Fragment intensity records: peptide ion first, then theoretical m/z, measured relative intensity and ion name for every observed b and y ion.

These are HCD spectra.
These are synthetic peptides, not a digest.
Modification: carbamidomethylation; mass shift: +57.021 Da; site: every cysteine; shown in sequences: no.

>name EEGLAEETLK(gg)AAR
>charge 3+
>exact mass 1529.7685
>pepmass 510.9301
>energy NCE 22
mz	Relative intensity	label
175.12	0.03	y(1)
246.16	0.05	y(2)
259.09	0.05	b(2)
280.17	0.14	y(4) 2+
317.19	0.14	y(3)
336.71	0.08	y(5) 2+
387.24	0.09	y(6) 2+
451.76	0.10	y(7) 2+
500.24	0.01	b(5)
516.28	0.25	y(8) 2+
551.80	1.00	y(9) 2+
559.33	0.12	y(4)
608.34	0.05	y(10) 2+
636.85	0.31	y(11) 2+
672.42	0.04	y(5)
701.37	0.02	y(12) 2+
773.46	0.05	y(6)
902.51	0.03	y(7)
$$$$

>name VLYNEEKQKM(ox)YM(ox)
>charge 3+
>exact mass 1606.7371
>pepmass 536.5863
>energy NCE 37
mz	Relative intensity	label
166.05	1.00	y(1)
213.16	0.59	b(2)
329.12	0.82	y(2)
430.70	0.07	y(6) 2+
476.15	0.18	y(3)
495.23	0.11	y(7) 2+
559.75	0.13	y(8) 2+
604.25	0.33	y(4)
616.77	0.44	y(9) 2+
698.30	0.53	y(10) 2+
754.84	0.19	y(11) 2+
860.40	0.28	y(6)
989.44	0.21	y(7)
1118.49	0.17	y(8)
1232.53	0.08	y(9)
$$$$

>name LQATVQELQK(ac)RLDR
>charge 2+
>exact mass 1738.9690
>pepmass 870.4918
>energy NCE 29
mz	Relative intensity	label
175.12	1.00	y(1)
242.15	0.33	b(2)
313.19	0.12	b(3)
403.23	0.06	y(3)
485.79	0.06	y(7) 2+
714.40	0.04	y(11) 2+
749.92	0.11	y(12) 2+
813.95	0.06	y(13) 2+
970.58	0.05	y(7)
1099.62	0.04	y(8)
1565.86	0.48	b(13)
$$$$

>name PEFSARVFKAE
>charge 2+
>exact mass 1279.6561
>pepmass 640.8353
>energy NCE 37
mz	Relative intensity	label
148.06	0.26	y(1)
219.10	0.21	y(2)
227.10	1.00	b(2)
344.67	0.07	b(6) 2+
347.19	0.14	y(3)
374.17	0.09	b(3)
394.21	0.04	b(7) 2+
454.25	0.07	y(8) 2+
461.20	0.02	b(4)
467.74	0.02	b(8) 2+
494.26	0.05	y(4)
527.79	0.03	y(9) 2+
531.79	0.08	b(9) 2+
567.31	0.18	b(10) 2+
592.31	0.04	y(10) 2+
593.33	0.02	y(5)
688.34	0.14	b(6)
749.43	0.04	y(6)
787.41	0.06	b(7)
820.47	0.11	y(7)
907.50	0.43	y(8)
934.48	0.10	b(8)
1054.57	0.71	y(9)
1062.57	0.13	b(9)
1183.61	0.40	y(10)
$$$$